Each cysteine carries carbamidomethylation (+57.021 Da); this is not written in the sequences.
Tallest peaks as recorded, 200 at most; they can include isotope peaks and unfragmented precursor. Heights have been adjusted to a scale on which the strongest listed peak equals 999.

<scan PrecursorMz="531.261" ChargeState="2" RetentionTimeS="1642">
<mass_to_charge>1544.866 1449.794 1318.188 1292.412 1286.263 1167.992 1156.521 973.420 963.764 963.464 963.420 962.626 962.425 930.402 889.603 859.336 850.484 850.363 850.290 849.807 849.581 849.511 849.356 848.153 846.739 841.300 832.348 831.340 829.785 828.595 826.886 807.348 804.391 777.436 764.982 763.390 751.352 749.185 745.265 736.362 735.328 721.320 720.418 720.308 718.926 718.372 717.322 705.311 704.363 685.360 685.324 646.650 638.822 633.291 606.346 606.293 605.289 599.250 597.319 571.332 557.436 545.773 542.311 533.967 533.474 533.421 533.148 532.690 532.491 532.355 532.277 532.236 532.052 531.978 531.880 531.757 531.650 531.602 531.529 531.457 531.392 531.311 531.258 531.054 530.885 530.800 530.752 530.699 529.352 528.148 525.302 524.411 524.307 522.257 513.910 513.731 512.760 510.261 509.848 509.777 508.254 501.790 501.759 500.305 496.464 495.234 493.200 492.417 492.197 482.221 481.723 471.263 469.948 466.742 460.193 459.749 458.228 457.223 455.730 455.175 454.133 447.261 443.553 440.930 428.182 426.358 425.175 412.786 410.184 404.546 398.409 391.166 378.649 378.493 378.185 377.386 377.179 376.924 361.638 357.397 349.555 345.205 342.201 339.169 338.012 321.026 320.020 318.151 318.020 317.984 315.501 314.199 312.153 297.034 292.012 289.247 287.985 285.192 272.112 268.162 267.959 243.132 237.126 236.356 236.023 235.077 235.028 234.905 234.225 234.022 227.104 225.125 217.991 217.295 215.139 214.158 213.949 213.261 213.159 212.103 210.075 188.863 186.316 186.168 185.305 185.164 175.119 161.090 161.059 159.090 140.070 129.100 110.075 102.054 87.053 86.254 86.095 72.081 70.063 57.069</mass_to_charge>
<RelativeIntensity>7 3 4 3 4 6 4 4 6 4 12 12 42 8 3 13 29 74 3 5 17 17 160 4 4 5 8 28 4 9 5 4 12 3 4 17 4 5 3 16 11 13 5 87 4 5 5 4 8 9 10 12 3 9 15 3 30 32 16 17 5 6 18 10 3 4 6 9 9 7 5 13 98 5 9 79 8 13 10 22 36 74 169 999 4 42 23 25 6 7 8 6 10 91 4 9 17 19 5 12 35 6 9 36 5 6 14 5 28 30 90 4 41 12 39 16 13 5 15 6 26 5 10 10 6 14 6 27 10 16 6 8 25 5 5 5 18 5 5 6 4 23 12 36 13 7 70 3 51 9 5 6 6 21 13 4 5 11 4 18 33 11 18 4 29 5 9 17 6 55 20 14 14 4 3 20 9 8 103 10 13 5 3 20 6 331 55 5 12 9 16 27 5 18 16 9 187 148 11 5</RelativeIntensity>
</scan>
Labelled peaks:
175.119 y1 +R
377.179 y3 +SD
492.197 y4 +D
605.289 y5 +L
720.308 y6 +D
849.356 y7 +E
425.175 y7^2
962.425 y8 +I
481.723 y8^2
213.159 b2 +VI
342.201 b3 +E
457.223 b4 +D
685.324 b6 +LD
831.340 y7-H2O
185.164 a2
522.257 p-H2O^2
531.258 p^2
215.139 int IE-CO
243.132 int IE
72.081 immonium V
86.095 immonium L/I
102.054 immonium E
186.168 a2 M+1
378.185 y3 M+1
482.221 y8^2 M+1
493.200 y4 M+1
606.293 y5 M+1
832.348 y7-H2O M+1
963.420 y8 M+1
Call: VIEDLDSDR [99%]
Mods: none; Molecular formula: C43H72N12O19; Monoisotopic mass: 1060.5037 Da; Matched intensity: 34%

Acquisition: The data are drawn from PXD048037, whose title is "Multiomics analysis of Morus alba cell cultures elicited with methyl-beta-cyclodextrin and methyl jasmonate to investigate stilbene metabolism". The biological material was derived from Morus alba. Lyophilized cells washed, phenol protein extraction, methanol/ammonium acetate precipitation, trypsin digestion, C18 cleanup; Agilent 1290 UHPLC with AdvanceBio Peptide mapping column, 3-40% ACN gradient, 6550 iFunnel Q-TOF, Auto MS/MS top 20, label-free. Conditions of this sample: material: suspension culture cells; extract: total protein, phenol extraction, tryptic digest. Proteins were digested with trypsin. Fragmentation was carried out by CID, with 6550 iFunnel Q-TOF LC/MS as the instrument.